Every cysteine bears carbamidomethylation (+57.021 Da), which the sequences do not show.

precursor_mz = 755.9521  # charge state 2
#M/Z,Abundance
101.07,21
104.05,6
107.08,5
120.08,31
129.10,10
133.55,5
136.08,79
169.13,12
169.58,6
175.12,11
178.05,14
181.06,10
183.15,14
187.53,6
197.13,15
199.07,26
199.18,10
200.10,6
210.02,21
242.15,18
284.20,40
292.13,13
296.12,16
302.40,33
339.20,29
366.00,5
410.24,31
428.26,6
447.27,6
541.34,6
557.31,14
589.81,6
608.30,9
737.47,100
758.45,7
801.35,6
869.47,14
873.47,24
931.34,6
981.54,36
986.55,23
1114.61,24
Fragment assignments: 101.07 imm Q; 175.12 y1; 284.20 b3; 758.45 y7; 873.47 y8; 986.55 y9; 1114.61 y10
Candidate: LGLLQIDSVNALVR - fairly high
Mods: none | Precursor error: +1.2 ppm | Observed mass: 1509.890 Da

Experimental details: The proteins underwent trypsin digestion. Note that the instrument was Orbitrap Fusion. Charge deconvolution was applied to those fragments whose charge was readable.